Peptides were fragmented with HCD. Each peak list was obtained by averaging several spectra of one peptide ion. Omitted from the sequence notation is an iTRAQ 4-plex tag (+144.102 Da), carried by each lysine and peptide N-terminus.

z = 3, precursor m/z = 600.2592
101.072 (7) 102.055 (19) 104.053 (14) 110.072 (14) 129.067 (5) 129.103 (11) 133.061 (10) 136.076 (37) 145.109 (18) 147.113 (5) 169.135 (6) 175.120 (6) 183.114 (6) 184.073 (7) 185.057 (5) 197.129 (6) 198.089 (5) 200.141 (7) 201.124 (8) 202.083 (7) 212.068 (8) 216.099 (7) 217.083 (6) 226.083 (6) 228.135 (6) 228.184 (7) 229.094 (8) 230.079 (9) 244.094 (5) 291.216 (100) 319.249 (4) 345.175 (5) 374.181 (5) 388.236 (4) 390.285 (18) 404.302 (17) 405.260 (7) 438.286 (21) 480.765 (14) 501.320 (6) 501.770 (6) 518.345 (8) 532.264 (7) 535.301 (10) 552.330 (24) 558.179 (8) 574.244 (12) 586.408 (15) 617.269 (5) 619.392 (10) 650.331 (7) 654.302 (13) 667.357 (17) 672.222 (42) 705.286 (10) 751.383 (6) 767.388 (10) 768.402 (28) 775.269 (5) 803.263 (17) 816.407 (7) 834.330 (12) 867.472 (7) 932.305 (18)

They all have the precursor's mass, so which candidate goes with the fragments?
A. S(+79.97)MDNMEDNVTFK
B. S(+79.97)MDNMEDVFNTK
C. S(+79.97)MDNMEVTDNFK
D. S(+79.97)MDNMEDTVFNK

Answer: C, S(+79.97)MDNMEVTDNFK. b and y ions matched to peaks: 7 for A, 6 for B, 10 for C and 8 for D.

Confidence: confident, 99%
Ions assigned: 291.216 is y1 | 438.286 is y2 | 552.330 is y3 | 667.357 is y4 | 768.402 is y5 | 867.472 is y6 | 558.179 is b3 | 672.222 is b4 | 803.263 is b5 | 932.305 is b6 | 535.301 is y3-NH3 | 650.331 is y4-NH3 | 751.383 is y5-NH3 | 345.175 is b2-H3PO4 | 574.244 is b4-H3PO4 | 705.286 is b5-H3PO4 | 834.330 is b6-H3PO4 | 775.269 is a5 | 183.114 is int VT-H2O | 201.124 is int VT | 202.083 is int DN-CO | 217.083 is int TD | 230.079 is int DN | 102.055 is Imm-E | 104.053 is Imm-M | 145.109 is intact tag